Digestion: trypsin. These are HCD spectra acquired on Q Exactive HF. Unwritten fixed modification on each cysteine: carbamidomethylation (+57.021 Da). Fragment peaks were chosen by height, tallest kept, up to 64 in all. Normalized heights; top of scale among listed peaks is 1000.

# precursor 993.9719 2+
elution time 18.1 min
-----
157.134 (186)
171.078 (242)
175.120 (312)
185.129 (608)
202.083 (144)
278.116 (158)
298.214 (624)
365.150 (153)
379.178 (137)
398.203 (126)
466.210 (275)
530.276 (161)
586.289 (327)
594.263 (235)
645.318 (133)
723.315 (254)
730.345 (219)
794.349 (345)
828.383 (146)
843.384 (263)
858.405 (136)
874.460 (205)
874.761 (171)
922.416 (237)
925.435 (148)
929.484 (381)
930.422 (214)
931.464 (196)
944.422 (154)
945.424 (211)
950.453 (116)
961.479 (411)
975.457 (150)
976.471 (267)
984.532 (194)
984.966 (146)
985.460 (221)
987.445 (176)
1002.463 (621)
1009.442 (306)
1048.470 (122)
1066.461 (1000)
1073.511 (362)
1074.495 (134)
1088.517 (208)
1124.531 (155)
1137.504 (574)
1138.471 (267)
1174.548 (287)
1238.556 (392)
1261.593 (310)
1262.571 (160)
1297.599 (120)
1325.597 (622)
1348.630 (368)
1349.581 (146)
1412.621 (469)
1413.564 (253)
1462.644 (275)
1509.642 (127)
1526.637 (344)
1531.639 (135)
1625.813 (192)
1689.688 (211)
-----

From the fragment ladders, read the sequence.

The precursor ion at m/z 993.9719 carries charge 2+, so its neutral mass is 1985.929 Da.

y ladder from the C-terminus, baseline water + proton = 19.018:
y1 175.120: +156.102 = R
y3 379.178: +204.058 = maybe G + M(+15.99); order not shown
y4 466.210: +87.032 = S
y5 594.263: +128.053 = Q
y6 723.315: +129.052 = E
y7 794.349: +71.034 = A
y8 922.416: +128.067 = Q
y9 1009.442: +87.026 = S
y10 1066.461: +57.019 = G
y11 1137.504: +71.043 = A
y12 1238.556: +101.052 = T
y13 1325.597: +87.041 = S
y14 1412.621: +87.024 = S
Interval from the last y ion to the full peptide (MH+): 574.32 = a gap (residues unknown)

b series (read from the N-terminus; start 1.007, a proton):
b2 185.129: +184.122 = maybe A + L/I; order not shown
b3 298.214: +113.085 = L/I

The complement of y 1412.621 lies 277.11 from b 298.214: maybe N + Y; order not shown

From these steps alone: <184.122>L<277.11>SSTAGSQAEQS<204.058>R. Leu and Ile weigh the same, so both are written L.

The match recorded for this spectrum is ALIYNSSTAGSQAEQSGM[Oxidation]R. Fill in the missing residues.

184.122 Da is AL, whose residues add up to 184.121.
277.11 Da is YN, whose residues add up to 277.106.
204.058 Da is GM[Oxidation], whose residues add up to 204.057.
The peptide's calculated mass is 1985.911 Da.

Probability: 0.99
Fragment assignments: 1066.461 (y10+) | 298.214 (b3+) | 1325.597 (y13+) | 1002.463 (y10-CH4SO+) | 185.129 (b2+) | 1137.504 (y11+) | 1412.621 (y14+) | 961.479 (b10-NH3+) | 1238.556 (y12+) | 794.349 (y7+) | 1526.637 (y15+) | 175.120 (y1+) | 1009.442 (y9+) | 1174.548 (y12-CH4SO+) | 466.210 (y4+) | 723.315 (y6+) | 922.416 (y8+) | 594.263 (y5+) | 985.460 (p-NH3++) | 157.134 (a2+) | 278.116 (int YN) | 365.150 (int YNS) | 984.966 (p-H2O++) | 202.083 (int NS) | 379.178 (y3+) | 858.405 (y8-CH4SO+) | 645.318 (b6-NH3+) | 1509.642 (y15-NH3+) | 1048.470 (y10-H2O+)